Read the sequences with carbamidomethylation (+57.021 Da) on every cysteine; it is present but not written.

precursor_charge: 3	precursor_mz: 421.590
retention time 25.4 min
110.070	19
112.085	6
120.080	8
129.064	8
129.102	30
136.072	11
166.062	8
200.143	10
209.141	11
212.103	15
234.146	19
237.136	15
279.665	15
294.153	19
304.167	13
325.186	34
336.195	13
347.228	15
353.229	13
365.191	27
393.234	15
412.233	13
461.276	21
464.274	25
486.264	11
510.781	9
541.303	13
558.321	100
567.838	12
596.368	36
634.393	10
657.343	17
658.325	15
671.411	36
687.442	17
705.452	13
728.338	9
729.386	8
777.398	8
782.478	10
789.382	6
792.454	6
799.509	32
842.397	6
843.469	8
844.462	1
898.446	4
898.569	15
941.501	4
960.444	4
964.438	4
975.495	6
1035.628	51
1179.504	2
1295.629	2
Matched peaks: y5 = 558.32, y9 = 1035.63, y6 = 671.41, y11^2+ = 596.37, internal LPN = 325.19, y7 = 799.51, y1-H2O = 129.10, b4 = 365.19, y4 = 461.28, Imm-H = 110.07, y2 = 234.15, b7-H2O = 687.44, b8-NH3^2+ = 393.23, y3 = 347.23, y5^2+ = 279.67, y8 = 898.57, internal PN = 212.10, internal VH = 237.14, b7^2+ = 353.23, y5-NH3 = 541.30, b7 = 705.45, internal VH-CO = 209.14, a3 = 200.14, y7-NH3 = 782.48, b2 = 129.06
Top candidate: AGVHVKLPNLSK (high)
Formula: C57H99N17O15; Calculated monoisotopic mass: 1261.7507 Da; Matched intensity: 68%; Cleavages seen: 10 of 11; Observed mass: 1261.748 Da

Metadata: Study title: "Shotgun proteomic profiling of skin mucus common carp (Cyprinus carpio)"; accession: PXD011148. Sample species: Cyprinus carpio. Recorded for this sample: material: skin mucus; treatment: Ichthyophthirius multifiliis exposure by cohabitation; time: 9 days post-exposure; group: exposed 9 days. Protease: trypsin. The data come from TripleTOF 5600.